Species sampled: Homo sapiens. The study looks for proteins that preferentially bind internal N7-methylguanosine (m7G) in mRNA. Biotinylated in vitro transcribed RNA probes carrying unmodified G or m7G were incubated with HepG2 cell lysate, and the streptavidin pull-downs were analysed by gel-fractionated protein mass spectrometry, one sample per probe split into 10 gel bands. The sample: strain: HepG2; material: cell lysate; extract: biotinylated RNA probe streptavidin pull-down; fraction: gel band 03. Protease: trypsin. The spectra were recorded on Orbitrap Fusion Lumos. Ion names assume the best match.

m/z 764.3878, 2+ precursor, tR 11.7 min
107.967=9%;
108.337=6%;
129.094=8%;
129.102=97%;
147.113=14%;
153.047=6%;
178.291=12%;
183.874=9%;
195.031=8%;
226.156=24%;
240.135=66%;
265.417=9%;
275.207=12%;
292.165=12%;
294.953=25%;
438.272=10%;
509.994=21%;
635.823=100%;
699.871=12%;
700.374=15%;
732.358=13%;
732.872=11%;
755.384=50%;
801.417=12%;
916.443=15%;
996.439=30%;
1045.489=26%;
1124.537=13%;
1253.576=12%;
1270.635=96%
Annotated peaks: 147.113 [y1]; 275.207 [y2]; 438.272 [y3]; 801.417 [y6]; 916.443 [y7]; 1045.489 [y8]; 1270.635 [y10]; 635.823 [y10(2+)]; 699.871 [y11(2+)]; 1253.576 [b10]; 129.102 [y1-H2O]; 240.135 [b2-H2O]; 755.384 [p-H2O(2+)]; 226.156 [int(KP)]; 292.165 [int(YK)]; 700.374 [y11(2+)+i]
Best hit: EKPKEDAYEYKK
Confidence: almost certain, 99%
Molecular formula: C69H106N16O23 | Precursor error: -0.4 ppm | Matched intensity: 76% | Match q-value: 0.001 | Protein match: U3 small nucleolar ribonucleoprotein protein MPP10 (MPHOSPH10, O00566) | Position in protein: 445-456 | Taxon: Homo sapiens | Stretches of unproven order: P3-K4, A7-E9